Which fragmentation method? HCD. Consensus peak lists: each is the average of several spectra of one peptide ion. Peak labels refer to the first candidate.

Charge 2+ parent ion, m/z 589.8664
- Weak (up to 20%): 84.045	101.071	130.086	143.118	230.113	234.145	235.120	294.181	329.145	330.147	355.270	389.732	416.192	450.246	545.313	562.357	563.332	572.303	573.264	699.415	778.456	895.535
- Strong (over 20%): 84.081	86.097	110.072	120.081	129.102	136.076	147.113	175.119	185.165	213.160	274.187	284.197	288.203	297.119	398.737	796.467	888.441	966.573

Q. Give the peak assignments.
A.
147.113 → y1
234.145 → y2
562.357 → y5
699.415 → y6
796.467 → y7
398.737 → y7^2
895.535 → y8
966.573 → y9
213.160 → b2
284.197 → b3
129.102 → y1-H2O
130.086 → y1-NH3
778.456 → y7-H2O
389.732 → y7-H2O^2
185.165 → a2
235.120 → PH internal
450.246 → PHSK internal
563.332 → PHSKL internal
84.081 → imm. K-NH3
86.097 → imm. L/I
110.072 → imm. H

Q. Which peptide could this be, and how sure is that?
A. LVAVPHSKLSK, probability 99%

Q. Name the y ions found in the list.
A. y1, y2, y5, y6, y7, y8 and y9.

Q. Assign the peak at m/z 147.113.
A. m/z 147.113 is assigned as y1, that is, the last residue (K), charge 1+.

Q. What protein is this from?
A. Inorganic pyrophosphatase (ppa, P0A7A9), residues 106 to 116.

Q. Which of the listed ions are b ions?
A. b2 and b3.